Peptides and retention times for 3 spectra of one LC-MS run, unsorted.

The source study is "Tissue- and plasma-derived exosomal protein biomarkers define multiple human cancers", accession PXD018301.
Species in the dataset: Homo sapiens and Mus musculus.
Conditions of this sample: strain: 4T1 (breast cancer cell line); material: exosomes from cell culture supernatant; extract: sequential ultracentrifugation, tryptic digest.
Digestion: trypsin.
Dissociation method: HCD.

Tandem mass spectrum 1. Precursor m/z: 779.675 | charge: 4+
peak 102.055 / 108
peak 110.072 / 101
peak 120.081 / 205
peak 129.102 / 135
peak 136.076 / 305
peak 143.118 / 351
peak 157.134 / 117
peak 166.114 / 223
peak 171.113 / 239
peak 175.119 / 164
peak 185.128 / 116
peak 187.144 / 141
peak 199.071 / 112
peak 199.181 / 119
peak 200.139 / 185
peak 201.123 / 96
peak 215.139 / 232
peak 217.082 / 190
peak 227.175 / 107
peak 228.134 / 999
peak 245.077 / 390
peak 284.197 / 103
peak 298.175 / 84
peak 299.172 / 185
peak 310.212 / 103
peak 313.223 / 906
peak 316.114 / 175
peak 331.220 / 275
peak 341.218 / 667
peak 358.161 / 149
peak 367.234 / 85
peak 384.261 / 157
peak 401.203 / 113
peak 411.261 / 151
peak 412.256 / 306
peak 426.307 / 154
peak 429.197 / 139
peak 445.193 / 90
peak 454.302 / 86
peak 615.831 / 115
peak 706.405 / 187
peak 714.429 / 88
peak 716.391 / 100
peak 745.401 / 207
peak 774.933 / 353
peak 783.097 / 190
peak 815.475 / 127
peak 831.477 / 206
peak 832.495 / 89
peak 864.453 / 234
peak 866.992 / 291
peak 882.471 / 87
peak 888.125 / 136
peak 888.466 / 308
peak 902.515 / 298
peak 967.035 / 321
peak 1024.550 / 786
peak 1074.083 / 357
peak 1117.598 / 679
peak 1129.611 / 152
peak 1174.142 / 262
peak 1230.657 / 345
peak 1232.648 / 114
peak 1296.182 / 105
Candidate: IGGILAN[Deamidated]ELSVDEAALHAAVIAINEAIDRR
Confidence: strong
Could also be: -
Ion assignments: {"immonium E": 102.055, "immonium H": 110.072, "a2": 143.118, "internal-LA-CO": 157.134, "y2(2+)": 166.114, "b2": 171.113, "y1": 175.119, "internal-LA": 185.128, "internal-IL-CO": 199.181, "a3": 200.139, "internal-LS": 201.123, "internal-N[Deamidated]E-CO": 217.082, "internal-IL": 227.175, "b3": 228.134, "internal-N[Deamidated]E": 245.077, "internal-GIL": 284.197, "internal-AIN": 299.172, "a4": 313.223, "internal-AN[Deamidated]E": 316.114, "y2": 331.220, "b4": 341.218, "internal-N[Deamidated]EL": 358.161, "internal-IAIN": 412.256, "a5": 426.307, "internal-LAN[Deamidated]E": 429.197, "internal-N[Deamidated]ELS": 445.193, "b5": 454.302, "y13(2+)": 706.405, "y20(3+)": 716.391, "y21(3+)": 745.401, "y14(2+)": 774.933, "y22(3+)": 783.097, "y15(2+)": 831.477, "y24(3+)": 864.453, "y16(2+)": 866.992, "y25(3+)": 888.125, "b18(2+)": 888.466, "y17(2+)": 902.515, "y18(2+)": 967.035, "y19(2+)": 1024.550, "y20(2+)": 1074.083, "y21(2+)": 1117.598, "y22(2+)": 1174.142, "y24(2+)": 1296.182}
tR = 102.3 min

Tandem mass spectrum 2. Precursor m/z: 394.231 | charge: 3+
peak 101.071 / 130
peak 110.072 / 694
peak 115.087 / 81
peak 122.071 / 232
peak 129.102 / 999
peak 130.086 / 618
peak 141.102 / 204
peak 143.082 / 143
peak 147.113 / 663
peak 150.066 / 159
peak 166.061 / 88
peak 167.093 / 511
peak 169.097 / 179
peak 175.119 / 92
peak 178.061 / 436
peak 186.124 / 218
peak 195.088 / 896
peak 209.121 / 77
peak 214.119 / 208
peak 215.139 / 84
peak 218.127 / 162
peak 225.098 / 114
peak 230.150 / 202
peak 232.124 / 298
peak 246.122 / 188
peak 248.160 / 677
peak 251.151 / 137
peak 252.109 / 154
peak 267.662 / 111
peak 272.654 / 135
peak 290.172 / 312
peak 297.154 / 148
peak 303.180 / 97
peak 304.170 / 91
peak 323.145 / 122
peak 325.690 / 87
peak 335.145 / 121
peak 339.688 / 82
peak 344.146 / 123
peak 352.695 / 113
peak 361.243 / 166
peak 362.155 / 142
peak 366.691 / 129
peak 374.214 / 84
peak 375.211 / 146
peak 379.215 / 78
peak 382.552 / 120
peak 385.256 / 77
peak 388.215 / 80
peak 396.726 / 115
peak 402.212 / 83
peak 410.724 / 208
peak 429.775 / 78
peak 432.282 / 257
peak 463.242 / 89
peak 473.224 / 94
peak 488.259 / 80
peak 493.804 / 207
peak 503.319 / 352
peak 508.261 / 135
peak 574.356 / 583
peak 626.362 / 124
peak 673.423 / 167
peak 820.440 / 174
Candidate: GHGAK[Carbamidomethyl]VAAALTK
Confidence: strong
Could also be: -
Ion assignments: {"immonium H": 110.072, "internal-AA-CO": 115.087, "y1-H2O": 129.102, "y1-NH3": 130.086, "internal-AA": 143.082, "y1": 147.113, "a2": 167.093, "b2": 195.088, "internal-AAA": 214.119, "internal-LT": 215.139, "y2-H2O": 230.150, "b5-NH3(2+)": 246.122, "y2": 248.160, "b3": 252.109, "b6(2+)": 304.170, "b4": 323.145, "b7(2+)": 339.688, "y3": 361.243, "b8-NH3(2+)": 366.691, "b8(2+)": 375.211, "b9-NH3(2+)": 402.212, "b9(2+)": 410.724, "y8(2+)": 429.775, "y4": 432.282, "y10(2+)": 493.804, "y5": 503.319, "b5": 508.261, "y6": 574.356, "y7": 673.423, "b9": 820.440}
tR = 20.7 min

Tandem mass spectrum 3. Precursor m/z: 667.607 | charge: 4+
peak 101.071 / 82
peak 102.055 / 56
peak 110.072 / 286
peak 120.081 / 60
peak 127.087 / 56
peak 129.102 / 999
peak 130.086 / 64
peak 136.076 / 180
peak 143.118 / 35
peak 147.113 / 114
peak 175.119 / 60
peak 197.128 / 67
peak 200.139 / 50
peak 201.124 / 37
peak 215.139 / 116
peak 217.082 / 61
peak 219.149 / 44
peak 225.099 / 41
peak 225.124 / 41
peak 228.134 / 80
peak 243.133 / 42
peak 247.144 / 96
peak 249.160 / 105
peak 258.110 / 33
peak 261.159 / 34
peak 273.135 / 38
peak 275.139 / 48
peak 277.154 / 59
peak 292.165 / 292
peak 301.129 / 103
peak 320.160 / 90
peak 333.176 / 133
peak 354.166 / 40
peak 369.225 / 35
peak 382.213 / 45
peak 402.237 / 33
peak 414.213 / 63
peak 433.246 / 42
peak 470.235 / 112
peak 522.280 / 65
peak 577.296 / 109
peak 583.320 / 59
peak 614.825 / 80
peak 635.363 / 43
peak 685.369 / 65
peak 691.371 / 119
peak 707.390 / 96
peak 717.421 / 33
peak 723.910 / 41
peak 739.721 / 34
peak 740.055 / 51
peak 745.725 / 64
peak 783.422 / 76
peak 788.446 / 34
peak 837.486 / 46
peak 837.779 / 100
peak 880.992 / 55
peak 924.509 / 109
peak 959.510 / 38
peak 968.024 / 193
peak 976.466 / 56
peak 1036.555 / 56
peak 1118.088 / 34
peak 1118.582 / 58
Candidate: [Carbamidomethyl]-VYIYHSSSGGLLRQPQQIIHGEK
Confidence: strong
Could also be: -
Ion assignments: {"immonium Q": 101.071, "immonium E": 102.055, "immonium H": 110.072, "a1": 129.102, "y1-NH3": 130.086, "immonium Y": 136.076, "y1": 147.113, "internal-HS": 225.099, "internal-GGL": 228.134, "internal-YI-CO": 249.160, "internal-YH-CO": 273.135, "internal-YI": 277.154, "y5(2+)": 292.165, "internal-YH": 301.129, "b2": 320.160, "y3": 333.176, "internal-IYH": 414.213, "b3": 433.246, "y4": 470.235, "y5": 583.320, "y19(3+)": 691.371, "y12(2+)": 723.910, "y20(3+)": 745.725, "y21(3+)": 783.422, "y22(3+)": 837.779, "y16(2+)": 880.992, "y17(2+)": 924.509, "y18-NH3(2+)": 959.510, "y18(2+)": 968.024, "y19(2+)": 1036.555, "y20(2+)": 1118.088, "y20(2+) iso1": 1118.582}
tR = 38.4 min